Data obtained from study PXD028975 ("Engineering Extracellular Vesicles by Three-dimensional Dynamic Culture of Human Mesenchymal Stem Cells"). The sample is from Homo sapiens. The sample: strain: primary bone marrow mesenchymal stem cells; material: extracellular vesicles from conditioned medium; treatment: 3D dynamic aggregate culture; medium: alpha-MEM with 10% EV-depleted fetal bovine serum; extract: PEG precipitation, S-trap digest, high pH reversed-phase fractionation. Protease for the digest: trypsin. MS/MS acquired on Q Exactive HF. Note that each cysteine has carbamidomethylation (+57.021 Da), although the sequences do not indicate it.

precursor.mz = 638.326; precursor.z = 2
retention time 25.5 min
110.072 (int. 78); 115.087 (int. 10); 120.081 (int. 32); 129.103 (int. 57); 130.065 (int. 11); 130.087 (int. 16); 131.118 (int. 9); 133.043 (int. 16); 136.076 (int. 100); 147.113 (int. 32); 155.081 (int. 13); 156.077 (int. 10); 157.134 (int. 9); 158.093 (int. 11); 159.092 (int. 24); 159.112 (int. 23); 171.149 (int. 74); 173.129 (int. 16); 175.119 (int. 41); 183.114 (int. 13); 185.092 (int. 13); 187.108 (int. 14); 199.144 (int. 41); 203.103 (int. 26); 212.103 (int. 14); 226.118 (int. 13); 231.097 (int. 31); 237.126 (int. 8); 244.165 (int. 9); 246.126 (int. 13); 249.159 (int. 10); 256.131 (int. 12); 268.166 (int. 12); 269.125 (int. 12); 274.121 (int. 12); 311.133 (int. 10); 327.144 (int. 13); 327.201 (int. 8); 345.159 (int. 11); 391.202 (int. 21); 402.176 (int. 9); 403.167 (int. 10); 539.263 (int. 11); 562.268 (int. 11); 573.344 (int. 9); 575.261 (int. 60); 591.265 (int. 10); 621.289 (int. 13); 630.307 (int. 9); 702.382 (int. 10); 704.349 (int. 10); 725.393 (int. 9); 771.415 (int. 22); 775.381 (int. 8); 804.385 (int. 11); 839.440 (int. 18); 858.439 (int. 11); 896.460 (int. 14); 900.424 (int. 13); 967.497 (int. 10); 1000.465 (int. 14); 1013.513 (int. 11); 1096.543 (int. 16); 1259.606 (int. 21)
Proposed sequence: VVLCELGNPM[Oxidation]K (99%)
Modified residues: oxidation on M10
Calculated monoisotopic mass: 1274.6363 Da
Matched intensity: 28%
Bond coverage: 6 of 10
Organism: Homo sapiens
Residues whose order the peaks leave open: L3-C4, E5-L6, P9-M10
Assignments: 147.11 is y1, 391.20 is y3, 562.27 is y5, 804.39 is y7, 539.26 is y9++, 199.14 is b2, 771.42 is b7, 129.10 is y1-H2O, 130.09 is y1-NH3, 327.20 is y3-CH4SO, 900.42 is y8-CH4SO, 1013.51 is y9-CH4SO, 171.15 is a2, 133.04 is imm C(cam)